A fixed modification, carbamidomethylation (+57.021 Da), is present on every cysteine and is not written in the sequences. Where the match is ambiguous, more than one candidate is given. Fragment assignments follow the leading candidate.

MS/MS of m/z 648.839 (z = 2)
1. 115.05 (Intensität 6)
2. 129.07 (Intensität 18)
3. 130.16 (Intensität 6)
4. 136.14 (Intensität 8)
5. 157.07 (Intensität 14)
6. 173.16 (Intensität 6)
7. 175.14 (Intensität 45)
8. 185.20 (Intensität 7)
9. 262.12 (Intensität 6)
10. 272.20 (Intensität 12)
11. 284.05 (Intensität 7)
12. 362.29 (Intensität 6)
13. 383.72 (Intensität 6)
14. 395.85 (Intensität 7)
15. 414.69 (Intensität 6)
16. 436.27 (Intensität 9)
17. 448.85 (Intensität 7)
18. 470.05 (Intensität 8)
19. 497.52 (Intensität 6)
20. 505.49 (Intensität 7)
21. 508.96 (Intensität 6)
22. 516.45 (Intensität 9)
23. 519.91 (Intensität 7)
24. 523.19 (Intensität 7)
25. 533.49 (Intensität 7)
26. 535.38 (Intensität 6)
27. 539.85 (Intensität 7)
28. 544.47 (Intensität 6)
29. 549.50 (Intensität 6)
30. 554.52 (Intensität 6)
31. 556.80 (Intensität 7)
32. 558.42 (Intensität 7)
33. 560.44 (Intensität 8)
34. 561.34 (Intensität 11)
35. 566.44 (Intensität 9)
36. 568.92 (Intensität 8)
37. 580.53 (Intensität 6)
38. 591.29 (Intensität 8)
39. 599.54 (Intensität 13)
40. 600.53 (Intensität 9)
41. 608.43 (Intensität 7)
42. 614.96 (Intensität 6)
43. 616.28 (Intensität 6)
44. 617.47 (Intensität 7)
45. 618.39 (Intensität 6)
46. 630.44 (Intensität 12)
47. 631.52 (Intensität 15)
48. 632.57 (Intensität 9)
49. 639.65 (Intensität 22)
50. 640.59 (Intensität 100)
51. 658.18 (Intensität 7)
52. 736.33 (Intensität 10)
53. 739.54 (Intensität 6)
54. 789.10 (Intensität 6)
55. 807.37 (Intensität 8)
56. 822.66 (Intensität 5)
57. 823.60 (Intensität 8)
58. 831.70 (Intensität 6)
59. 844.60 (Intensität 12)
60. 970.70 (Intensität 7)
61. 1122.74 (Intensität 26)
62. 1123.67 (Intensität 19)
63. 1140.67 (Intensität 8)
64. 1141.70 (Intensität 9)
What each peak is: y1 (175.14); b10 (1122.74); b10 iso1 (1123.67); a1 (129.07); y1-H2O (157.07); y2-H2O (272.20); a6 (630.44); b8 (844.60); b5 (561.34); y6 (736.33); y3-NH3 (436.27); y7 (807.37); immonium Y (136.14); y10 (1140.67)
Match: RAVYAPSVYDR (prob. 0.99)
Chemical formula: C58H89N17O17; Matched intensity: 31%; Backbone bonds with an ion: 5 of 10; Protein's organism: Toxoplasma gondii; Order taken from the database: A2-Y4, P6-V8, Y9-D10

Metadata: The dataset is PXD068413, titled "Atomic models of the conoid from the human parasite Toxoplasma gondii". Species sampled: Toxoplasma gondii. The sample was digested using trypsin. Spectra from Orbitrap Eclipse. Expect fragment mass errors of up to 0.5 m/z.